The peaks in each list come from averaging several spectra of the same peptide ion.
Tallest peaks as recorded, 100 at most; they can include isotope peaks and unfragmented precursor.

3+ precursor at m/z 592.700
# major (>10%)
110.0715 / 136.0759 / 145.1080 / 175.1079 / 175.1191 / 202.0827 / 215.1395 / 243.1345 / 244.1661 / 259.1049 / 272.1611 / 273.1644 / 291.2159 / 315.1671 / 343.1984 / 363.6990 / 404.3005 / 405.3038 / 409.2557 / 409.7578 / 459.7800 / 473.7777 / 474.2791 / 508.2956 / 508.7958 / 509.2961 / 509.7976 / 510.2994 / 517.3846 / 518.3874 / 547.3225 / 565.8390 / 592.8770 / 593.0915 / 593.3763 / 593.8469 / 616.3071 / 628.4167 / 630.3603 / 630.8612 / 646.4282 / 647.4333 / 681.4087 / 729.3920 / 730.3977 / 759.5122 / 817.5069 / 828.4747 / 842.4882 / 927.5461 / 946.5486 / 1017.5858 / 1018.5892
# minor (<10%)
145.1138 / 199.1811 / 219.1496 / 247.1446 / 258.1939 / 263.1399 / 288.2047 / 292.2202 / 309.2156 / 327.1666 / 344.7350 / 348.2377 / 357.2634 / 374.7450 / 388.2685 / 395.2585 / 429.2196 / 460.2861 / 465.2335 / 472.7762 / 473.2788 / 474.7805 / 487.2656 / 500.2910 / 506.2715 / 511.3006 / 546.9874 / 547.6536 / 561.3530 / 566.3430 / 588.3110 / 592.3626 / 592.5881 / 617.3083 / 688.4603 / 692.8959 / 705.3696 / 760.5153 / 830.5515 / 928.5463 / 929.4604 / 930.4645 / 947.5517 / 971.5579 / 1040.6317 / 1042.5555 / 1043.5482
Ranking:
#1 (+144.10)-K(+144.10)LSAEEALEILK(+144.10): 98%
Modified residues: an iTRAQ 4-plex tag on the N-terminus, an iTRAQ 4-plex tag on K1 and an iTRAQ 4-plex tag on K12; Theoretical neutral mass: 1775.0770 Da; Explained intensity: 57%; Bond coverage: 9 of 11; Residues the ladder does not order: K1-S3
Marked peaks: b7^2+ 509.2961, internal LSA 272.1611, b6^2+ 473.7777, y2 404.3005, y1 291.2159, b7^2+ 13C 509.7976, y4 646.4282, y3 517.3846, b6^2+ 13C 474.2791, b5^2+ 409.2557, b7 1017.5858, b9^2+ 630.3603, b6 946.5486, y5 759.5122, whole tag 145.1080, b7 13C 1018.5892, b8^2+ 565.8390, y4-18 628.4167, b5^2+ 13C 409.7578, y4 13C 647.4333, b9^2+ 13C 630.8612, internal LE-28 215.1395, y3 13C 518.3874, b5 817.5069, internal LE 243.1345, y2 13C 405.3038, b7^2+ 13C2 510.2994, internal LSA 13C 273.1644, y6 830.5515, b6 13C 947.5517, b3^2+ 309.2156, y1 13C 292.2202, b4^2+ 344.7350, y5 13C 760.5153, b6^2+ 13C2 474.7805, b8^2+ 13C 566.3430, b7-18^2+ 500.2910, b4 688.4603

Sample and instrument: The sample comes from Plasmodium falciparum. Fragmentation type: HCD.